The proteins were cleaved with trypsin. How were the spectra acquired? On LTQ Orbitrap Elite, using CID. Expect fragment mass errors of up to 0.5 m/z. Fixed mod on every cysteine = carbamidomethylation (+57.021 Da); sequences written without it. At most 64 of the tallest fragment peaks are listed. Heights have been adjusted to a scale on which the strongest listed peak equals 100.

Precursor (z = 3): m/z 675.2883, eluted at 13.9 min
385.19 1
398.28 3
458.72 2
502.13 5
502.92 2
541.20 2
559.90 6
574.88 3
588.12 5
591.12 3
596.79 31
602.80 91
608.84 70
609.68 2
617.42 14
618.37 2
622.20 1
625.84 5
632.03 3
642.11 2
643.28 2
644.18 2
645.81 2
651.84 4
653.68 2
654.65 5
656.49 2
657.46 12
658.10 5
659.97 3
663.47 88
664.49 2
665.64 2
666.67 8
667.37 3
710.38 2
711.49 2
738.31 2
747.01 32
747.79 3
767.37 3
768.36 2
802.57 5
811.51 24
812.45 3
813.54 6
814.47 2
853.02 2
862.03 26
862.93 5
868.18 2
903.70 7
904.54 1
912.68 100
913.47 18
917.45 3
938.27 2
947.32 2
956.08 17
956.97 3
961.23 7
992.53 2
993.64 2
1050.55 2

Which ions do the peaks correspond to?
{"559.90": "y11++", "617.42": "y12++", "747.01": "y14++", "811.51": "y15++", "862.03": "y16++", "912.68": "y17++", "608.84": "y17+++", "956.08": "y18++"}

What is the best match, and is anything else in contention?
1. LSTTECVDDSGESHGSNTK (near certain)

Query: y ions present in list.
y11, y12, y14, y15, y16, y17 and y18.